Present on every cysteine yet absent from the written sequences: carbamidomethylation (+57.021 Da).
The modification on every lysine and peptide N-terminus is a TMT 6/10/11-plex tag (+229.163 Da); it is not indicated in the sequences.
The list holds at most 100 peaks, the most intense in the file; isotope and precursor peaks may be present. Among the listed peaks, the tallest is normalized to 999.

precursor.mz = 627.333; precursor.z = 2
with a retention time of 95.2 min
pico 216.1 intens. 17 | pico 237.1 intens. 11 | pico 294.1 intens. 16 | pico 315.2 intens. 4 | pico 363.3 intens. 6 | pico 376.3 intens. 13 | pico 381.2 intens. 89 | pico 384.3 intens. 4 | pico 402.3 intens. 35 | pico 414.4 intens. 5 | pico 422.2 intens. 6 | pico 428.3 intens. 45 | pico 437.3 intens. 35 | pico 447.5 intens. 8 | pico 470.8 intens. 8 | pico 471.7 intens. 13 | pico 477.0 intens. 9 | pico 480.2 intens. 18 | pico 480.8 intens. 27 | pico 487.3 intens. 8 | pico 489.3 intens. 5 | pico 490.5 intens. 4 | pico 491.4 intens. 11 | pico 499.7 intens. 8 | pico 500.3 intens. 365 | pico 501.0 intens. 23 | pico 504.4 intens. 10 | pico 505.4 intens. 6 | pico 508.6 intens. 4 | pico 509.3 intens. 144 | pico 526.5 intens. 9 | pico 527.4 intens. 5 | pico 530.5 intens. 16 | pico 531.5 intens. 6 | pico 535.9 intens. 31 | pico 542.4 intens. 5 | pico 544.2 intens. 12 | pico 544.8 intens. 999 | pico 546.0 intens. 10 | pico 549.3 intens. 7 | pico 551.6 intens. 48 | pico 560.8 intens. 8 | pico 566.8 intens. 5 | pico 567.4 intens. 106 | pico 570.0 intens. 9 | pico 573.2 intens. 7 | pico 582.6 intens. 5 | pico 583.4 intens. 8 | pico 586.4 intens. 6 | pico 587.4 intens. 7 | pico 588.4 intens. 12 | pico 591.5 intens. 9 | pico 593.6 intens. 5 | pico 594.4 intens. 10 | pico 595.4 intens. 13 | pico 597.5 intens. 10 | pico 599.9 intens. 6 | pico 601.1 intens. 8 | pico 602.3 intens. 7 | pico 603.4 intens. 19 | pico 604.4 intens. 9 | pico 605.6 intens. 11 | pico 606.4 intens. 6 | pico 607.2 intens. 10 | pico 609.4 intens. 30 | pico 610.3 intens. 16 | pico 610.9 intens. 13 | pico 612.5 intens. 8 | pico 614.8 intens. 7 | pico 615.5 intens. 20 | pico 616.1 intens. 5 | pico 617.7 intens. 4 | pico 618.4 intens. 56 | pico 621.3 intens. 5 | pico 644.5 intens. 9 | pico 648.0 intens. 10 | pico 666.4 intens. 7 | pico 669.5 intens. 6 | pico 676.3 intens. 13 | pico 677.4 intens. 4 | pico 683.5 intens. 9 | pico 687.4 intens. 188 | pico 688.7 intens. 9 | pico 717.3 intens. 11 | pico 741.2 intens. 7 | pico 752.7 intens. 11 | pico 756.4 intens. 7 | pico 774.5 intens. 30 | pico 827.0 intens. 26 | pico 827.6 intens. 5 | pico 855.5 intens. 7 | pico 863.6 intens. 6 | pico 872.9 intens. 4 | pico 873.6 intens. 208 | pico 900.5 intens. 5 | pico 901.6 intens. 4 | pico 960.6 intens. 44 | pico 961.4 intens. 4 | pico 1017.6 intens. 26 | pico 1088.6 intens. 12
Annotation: 381.2 y4+; 567.4 y6+ +SV; 687.4 b4+; 774.5 b5+ +S; 873.6 b6+ +V; 960.6 b7+ +S; 1017.6 b8+ +G; 618.4 parent-H2O++; 961.4 b7+ 13C
Plausible peptides: {"EQTVSVSGAF": 0.99}
Mods: only the fixed ones; Molecular formula: C52[13C]4H89N12[15N]O19; Monoisotopic mass: 1252.6502 Da; Matched intensity: 23%; Bonds covered: 5 of 9; Protein match: Lysosome-associated membrane glycoprotein 2 (LAMP2, P13473); Residues: 334-343; Organism: Homo sapiens; Precursor neutral mass: 1252.651 Da; Peptide ends: one end was not made by the enzyme; Order not fixed by the main ion series: E1-V4, A9-F10

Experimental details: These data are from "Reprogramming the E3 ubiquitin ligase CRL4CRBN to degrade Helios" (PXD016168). Species of origin: Homo sapiens. Sample conditions: run type: fraction series; strain: Jurkat; material: cells; health: T-cell acute lymphoblastic leukemia cell line; time: 4 hours; tmt channels: vehicle (DMSO) x3, ALV1 1 µM, ALV2 1 µM; fraction: 13. The sample was digested using trypsin. How were the spectra acquired? On Orbitrap Fusion Lumos, using CID. MS2 resolution: low (0.5 m/z tolerance).